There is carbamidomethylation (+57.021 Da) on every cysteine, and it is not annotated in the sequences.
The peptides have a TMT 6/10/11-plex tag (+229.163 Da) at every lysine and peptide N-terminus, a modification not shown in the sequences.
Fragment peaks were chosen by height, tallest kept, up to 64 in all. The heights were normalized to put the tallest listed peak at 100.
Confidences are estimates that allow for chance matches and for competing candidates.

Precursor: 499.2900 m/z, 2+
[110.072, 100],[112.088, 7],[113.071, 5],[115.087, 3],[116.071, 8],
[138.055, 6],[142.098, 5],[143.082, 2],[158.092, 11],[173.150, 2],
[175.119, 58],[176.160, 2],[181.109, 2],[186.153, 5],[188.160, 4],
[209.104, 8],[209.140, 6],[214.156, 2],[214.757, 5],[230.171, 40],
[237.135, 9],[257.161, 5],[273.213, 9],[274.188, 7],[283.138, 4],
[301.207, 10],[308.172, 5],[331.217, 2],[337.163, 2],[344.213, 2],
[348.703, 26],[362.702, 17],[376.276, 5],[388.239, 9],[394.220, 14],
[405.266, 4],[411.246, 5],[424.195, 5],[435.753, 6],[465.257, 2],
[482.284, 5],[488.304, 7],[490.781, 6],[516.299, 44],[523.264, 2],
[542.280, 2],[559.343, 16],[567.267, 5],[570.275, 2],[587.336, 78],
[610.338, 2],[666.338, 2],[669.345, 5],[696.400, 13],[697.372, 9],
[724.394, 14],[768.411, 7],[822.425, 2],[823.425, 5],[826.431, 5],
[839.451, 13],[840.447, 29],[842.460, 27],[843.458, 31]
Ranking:
  ASQAHVR (prob. 90%)
Modifications: only the fixed ones; Formula: C39[13C]4H73N14[15N]O12; Cleavages seen: 6 of 6; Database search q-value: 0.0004; Organism: Mus musculus; Observed mass: 996.565 Da
Identified fragments: 175.119 (y1), 274.188 (y2), 411.246 (y3), 482.284 (y4), 610.338 (y5), 697.372 (y6), 301.207 (b1), 388.239 (b2), 516.299 (b3), 587.336 (b4), 724.394 (b5), 362.702 (b5^2), 158.092 (y1-NH3), 257.161 (y2-NH3), 394.220 (y3-NH3), 465.257 (y4-NH3), 273.213 (a1), 488.304 (a3), 559.343 (a4), 696.400 (a5), 490.781 (prec-NH3^2), 181.109 (internal AH-CO), 209.104 (internal AH), 209.140 (internal HV-CO), 237.135 (internal HV), 308.172 (internal AHV), 337.163 (internal QAH), 424.195 (internal SQAH), 110.072 (immonium H), 112.088 (immonium R-NH3), 230.171 (cleaved tag)

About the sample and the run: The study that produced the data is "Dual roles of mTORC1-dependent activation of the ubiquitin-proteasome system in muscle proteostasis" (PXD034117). organism=Mus musculus. Sample conditions: material: skeletal muscle. The peptides come from proteins digested with trypsin. Analysis was carried out on Q Exactive HF.